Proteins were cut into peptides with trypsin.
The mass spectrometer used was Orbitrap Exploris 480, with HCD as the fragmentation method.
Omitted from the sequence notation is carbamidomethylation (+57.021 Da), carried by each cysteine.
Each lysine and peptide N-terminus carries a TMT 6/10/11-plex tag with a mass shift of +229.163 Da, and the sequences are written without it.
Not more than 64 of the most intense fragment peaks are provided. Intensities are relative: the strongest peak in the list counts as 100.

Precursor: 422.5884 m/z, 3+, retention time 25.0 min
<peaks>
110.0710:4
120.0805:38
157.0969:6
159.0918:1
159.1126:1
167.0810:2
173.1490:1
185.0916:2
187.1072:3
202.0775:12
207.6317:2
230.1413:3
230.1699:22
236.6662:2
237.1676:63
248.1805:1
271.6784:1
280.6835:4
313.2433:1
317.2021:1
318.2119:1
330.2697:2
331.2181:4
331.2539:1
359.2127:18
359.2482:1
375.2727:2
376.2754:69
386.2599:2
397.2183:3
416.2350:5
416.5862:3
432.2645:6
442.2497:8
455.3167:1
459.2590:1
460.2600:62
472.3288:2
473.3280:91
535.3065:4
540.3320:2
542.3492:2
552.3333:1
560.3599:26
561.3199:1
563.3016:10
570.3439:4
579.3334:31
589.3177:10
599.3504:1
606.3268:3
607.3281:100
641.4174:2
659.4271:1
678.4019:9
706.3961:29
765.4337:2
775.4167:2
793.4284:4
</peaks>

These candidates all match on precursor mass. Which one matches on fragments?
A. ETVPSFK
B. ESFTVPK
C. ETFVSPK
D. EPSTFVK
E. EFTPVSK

Choice C, ETFVSPK.

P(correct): 0.99
Peak identities:
- b3, 607.3281
- y2, 473.3280
- y1, 376.2754
- y2++, 237.1676
- b2, 460.2600
- F immonium, 120.0805
- a3, 579.3334
- b4, 706.3961
- y3, 560.3599
- intact tag, 230.1699
- b1, 359.2127
- b3-H2O, 589.3177
- a4, 678.4019
- b2-H2O, 442.2497
- int SP-CO, 157.0969
- a2, 432.2645
- y3++, 280.6835
- a1, 331.2181
- b5, 793.4284
- int VS, 187.1072
- precursor-H2O+++, 416.5862
- y3-H2O, 542.3492
- int SP-H2O, 167.0810
- int SP, 185.0916
- y4-H2O, 641.4174
- a5, 765.4337
- b5-H2O, 775.4167
- y4, 659.4271
- int VS-CO, 159.1126
- y3-H2O++, 271.6784
- y1-NH3, 359.2482
- y2-H2O, 455.3167